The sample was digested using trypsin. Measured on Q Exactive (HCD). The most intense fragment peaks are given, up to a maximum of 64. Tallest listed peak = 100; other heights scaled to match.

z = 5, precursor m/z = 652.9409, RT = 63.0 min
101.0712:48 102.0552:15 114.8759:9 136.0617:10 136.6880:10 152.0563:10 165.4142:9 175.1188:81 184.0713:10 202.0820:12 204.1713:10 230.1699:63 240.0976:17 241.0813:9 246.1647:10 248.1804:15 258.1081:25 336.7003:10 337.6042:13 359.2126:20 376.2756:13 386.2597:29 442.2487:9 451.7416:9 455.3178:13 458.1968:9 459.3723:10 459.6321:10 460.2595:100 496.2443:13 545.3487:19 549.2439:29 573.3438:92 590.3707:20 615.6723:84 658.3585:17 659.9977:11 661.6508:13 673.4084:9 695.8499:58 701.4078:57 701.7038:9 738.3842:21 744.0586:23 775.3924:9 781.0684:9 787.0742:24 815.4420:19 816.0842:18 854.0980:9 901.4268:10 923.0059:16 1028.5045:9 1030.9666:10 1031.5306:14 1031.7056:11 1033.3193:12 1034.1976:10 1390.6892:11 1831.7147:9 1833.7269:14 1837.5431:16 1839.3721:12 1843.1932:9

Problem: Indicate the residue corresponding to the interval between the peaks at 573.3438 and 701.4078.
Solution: The distance between the peaks is 128.0640, which fits the residue mass of glutamine (Q), 128.0586.

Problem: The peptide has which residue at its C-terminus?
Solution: Arginine, written R.

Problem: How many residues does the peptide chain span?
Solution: It has 22 residues.

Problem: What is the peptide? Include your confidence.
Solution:
#1 [TMT6plex]-ETLQNSEQEQPK[TMT6plex]PNTGK[TMT6plex]DC[Carbamidomethyl]VDR | firm

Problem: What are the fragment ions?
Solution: 101.0712 imm Q | 102.0552 imm E | 175.1188 y1 | 184.0713 int NS-H2O | 202.0820 int NS | 230.1699 whole tag | 240.0976 int EQ-H2O | 258.1081 int EQ | 359.2126 b1 | 442.2487 b2-H2O | 455.3178 int PK[TMT6plex] | 460.2595 b2 | 545.3487 a3 | 549.2439 y4 | 573.3438 b3 | 615.6723 y12+++ | 658.3585 y13+++ | 673.4084 a4 | 695.8499 y10++ | 701.4078 b4 | 744.0586 y15+++ | 787.0742 y16+++ | 815.4420 b5 | 816.0842 y17+++ | 854.0980 y18+++ | 923.0059 y12++ | 1390.6892 y10

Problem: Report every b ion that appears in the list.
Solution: b1, b2, b3, b4 and b5.

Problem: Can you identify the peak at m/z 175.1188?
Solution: m/z 175.1188 is assigned as y1, that is, the last residue (R), charge 1+.

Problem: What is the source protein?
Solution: Leucine-rich repeat flightless-interacting protein 1 (Lrrfip1, Q3UZ39), residues 260 to 281.

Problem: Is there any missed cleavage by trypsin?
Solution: 1 in total, after K17.